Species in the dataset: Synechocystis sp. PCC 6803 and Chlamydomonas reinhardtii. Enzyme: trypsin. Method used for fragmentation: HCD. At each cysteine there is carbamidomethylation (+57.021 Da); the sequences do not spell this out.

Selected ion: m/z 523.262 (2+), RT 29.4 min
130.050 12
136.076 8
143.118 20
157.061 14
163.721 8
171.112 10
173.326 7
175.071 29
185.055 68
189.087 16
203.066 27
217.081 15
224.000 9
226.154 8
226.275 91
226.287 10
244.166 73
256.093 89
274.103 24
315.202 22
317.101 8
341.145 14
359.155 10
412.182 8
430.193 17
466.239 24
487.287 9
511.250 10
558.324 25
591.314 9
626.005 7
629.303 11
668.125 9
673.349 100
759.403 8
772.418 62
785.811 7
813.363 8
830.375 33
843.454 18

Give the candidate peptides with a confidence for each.
- DSAVDATAAPK: almost certain

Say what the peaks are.
244.166: y2, 315.202: y3, 487.287: y5, 558.324: y6, 673.349: y7, 772.418: y8, 843.454: y9, 203.066: b2, 274.103: b3, 226.154: y2-H2O, 185.055: b2-H2O, 256.093: b3-H2O, 175.071: a2, 143.118: internal-AV-CO, 171.112: internal-AV, 359.155: internal-DATA

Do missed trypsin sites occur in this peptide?
No.

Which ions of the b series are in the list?
b2 and b3.

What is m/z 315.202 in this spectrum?
The signal at m/z 315.202 corresponds to y3, namely the last 3 residues (APK), charge 1+.